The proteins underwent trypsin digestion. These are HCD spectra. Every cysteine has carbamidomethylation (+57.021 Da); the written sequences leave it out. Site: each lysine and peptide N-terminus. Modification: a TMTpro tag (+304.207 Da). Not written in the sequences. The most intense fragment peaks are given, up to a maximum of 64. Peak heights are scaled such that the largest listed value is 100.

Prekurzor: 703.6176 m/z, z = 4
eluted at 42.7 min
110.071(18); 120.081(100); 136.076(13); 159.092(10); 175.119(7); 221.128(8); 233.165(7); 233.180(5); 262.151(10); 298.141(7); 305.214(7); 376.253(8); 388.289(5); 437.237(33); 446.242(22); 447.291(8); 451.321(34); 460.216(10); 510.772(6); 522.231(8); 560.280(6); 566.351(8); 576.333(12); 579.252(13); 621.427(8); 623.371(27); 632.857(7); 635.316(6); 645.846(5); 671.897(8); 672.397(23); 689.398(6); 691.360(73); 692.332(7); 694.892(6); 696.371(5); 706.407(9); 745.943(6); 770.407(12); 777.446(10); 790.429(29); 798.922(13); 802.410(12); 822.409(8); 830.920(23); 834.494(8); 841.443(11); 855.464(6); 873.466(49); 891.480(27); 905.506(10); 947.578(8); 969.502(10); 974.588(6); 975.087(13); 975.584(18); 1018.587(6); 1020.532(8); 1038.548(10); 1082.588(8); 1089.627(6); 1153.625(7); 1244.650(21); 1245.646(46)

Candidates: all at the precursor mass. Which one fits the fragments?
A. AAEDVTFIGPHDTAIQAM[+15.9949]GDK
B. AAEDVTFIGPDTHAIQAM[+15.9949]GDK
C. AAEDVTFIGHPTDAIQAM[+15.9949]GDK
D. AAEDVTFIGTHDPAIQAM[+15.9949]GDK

Answer: B

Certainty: confident, 99%
Matched peaks: imm(F) = 120.081 | b4 = 691.360 | b6-H2O = 873.466 | y1 = 451.321 | b5 = 790.429 | b6 = 891.480 | y3 = 623.371 | y13(2+) = 830.920 | imm(H) = 110.071 | y13-CH4SO(2+) = 798.922 | y4 = 770.407 | y12(2+) = 802.410 | b3 = 576.333 | y5 = 841.443 | b7 = 1038.548 | y6 = 969.502 | y6-CH4SO = 905.506 | y5-CH4SO = 777.446 | y4-CH4SO = 706.407 | y7 = 1082.588 | y13-NH3(2+) = 822.409 | b1 = 376.253 | y2 = 566.351 | b7-H2O = 1020.532 | b2 = 447.291 | int PDTHA = 522.231 | y8 = 1153.625 | cleaved tag = 305.214 | int PDTHAI = 635.316 | y8-CH4SO = 1089.627 | y7-CH4SO = 1018.587 | y10(2+) = 696.371 | y9(2+) = 645.846